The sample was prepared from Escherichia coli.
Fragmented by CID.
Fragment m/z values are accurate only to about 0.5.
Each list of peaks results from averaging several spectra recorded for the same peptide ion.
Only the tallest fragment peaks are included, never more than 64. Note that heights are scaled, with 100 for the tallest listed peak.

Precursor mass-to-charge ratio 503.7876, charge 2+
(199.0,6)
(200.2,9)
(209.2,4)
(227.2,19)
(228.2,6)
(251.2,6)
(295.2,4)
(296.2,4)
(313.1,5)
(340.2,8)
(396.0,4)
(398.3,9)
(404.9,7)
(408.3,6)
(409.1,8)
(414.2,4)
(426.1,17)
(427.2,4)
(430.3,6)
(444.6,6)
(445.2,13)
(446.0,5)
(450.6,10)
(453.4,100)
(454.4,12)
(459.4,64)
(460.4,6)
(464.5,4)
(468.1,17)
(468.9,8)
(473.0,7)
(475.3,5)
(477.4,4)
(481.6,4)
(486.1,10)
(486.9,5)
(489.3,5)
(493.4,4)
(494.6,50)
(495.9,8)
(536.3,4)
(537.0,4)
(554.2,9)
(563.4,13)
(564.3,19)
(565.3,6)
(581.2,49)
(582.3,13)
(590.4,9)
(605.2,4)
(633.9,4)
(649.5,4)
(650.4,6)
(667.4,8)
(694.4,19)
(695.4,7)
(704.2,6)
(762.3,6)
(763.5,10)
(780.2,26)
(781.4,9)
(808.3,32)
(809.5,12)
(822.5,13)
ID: TPNIQIIHA (confident)
Elemental formula: C45H75N13O13; Monoisotopic mass: 1005.5607 Da; Share of listed intensity explained: 62%; Taxon: Escherichia coli
Fragment assignments: 340.2 -> y3 | 581.2 -> y5 | 694.4 -> y6 | 808.3 -> y7 | 199.0 -> b2 | 313.1 -> b3 | 426.1 -> b4 | 554.2 -> b5 | 667.4 -> b6 | 780.2 -> b7 | 459.4 -> b8++ | 564.3 -> y5-NH3 | 409.1 -> b4-NH3 | 536.3 -> b5-H2O | 762.3 -> b7-H2O | 227.2 -> y2 or y4++ | 453.4 -> y4 or y8++ | 494.6 -> parent-H2O++ | 427.2 -> b4 M+1 | 565.3 -> y5-NH3 M+1 | 582.3 -> y5 M+1 | 695.4 -> y6 M+1